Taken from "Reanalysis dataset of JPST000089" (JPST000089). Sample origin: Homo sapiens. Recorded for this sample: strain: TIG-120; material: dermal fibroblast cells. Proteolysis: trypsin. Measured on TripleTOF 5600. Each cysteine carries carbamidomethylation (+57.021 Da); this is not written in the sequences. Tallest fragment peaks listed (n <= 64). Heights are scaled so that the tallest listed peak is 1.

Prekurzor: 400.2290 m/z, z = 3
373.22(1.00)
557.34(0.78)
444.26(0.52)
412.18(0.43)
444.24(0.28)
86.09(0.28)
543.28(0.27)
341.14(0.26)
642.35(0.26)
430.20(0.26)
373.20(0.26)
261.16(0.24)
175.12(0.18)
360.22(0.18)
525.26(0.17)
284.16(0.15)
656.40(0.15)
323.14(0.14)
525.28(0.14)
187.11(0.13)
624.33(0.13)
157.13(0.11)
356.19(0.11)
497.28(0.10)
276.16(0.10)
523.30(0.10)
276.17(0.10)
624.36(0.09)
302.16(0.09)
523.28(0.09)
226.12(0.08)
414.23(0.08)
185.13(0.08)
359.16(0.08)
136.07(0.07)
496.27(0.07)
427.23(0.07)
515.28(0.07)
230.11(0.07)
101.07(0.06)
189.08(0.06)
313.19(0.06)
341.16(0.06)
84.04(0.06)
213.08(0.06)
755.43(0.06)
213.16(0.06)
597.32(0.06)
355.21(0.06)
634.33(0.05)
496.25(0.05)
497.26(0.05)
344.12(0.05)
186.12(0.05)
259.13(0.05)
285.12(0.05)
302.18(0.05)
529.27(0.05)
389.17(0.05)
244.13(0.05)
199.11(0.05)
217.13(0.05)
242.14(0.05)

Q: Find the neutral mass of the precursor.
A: Computed: 1197.665 Da. Method: (m/z − 1.00728) × 3.

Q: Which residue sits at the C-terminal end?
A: R, arginine.

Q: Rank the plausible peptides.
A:
#1 ETQALVLAPTR, 99%

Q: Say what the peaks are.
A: y3 at 373.22 | y5 at 557.34 | y4 at 444.26 | b4-H2O at 412.18 | imm(L/I) at 86.09 | b5 at 543.28 | b3-H2O at 341.14 | b6 at 642.35 | b4 at 430.20 | y1 at 175.12 | b5-H2O at 525.26 | y6 at 656.40 | y3 2+ at 187.11 | b6-H2O at 624.33 | int(AL-CO) at 157.13 | y3-NH3 at 356.19 | y2 at 276.16 | int(AL) at 185.13 | b3 at 359.16 | y4-NH3 at 427.23 | a5 at 515.28 | int(QAL) at 313.19 | b2-H2O at 213.08 | b7 at 755.43 | y3-H2O at 355.21 | int(PT) at 199.11

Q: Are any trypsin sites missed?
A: None.

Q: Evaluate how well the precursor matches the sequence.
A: Expected m/z 400.2312; deviation -5.5 ppm.

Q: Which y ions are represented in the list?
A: y1, y2, y3, y4, y5 and y6.